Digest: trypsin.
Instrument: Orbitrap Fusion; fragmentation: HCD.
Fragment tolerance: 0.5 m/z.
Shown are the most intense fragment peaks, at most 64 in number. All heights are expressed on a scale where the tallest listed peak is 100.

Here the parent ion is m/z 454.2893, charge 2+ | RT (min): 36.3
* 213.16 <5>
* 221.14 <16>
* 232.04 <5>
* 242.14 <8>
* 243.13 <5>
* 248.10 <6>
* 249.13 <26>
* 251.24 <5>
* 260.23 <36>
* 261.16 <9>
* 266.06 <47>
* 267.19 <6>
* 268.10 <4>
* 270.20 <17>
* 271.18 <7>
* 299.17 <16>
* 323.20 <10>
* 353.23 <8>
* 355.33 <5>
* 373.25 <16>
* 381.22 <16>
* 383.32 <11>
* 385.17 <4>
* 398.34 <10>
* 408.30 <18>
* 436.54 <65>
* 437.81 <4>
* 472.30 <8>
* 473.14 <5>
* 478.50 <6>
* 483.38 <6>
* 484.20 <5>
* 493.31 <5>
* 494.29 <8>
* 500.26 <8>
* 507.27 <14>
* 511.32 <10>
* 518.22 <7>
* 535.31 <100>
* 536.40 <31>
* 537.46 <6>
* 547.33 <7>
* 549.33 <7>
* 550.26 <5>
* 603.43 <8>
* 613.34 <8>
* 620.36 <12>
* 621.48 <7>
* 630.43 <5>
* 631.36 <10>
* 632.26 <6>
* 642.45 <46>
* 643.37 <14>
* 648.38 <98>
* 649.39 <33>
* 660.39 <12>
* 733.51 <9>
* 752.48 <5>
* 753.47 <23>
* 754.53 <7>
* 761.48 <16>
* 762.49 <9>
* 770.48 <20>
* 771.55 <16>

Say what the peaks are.
ion	m/z
y2	260.23
y3	373.25
y4	472.30
y6	642.45
y7	770.48
b2	266.06
b3	323.20
b5	535.31
b6	648.38
b7	761.48
y2-H2O	242.14
y3-H2O	355.33
y7-H2O	752.48
y7-NH3	753.47
b2-H2O	248.10
b2-NH3	249.13
b5-NH3	518.22
b6-H2O	630.43
b6-NH3	631.36
a5	507.27
a6	620.36
a7	733.51
b5 isotope	536.40
y6 isotope	643.37
b6 isotope	649.39
y7-NH3 isotope	754.53
b7 isotope	762.49

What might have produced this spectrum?
HQGIVLLK (99%)

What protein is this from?
Beta-D-xylosidase 1 (BXL1, Q9FGY1), residues 397 to 404 (shared; other genes: 2).

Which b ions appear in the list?
b2, b3, b5, b6 and b7.

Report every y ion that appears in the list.
y2, y3, y4, y6 and y7.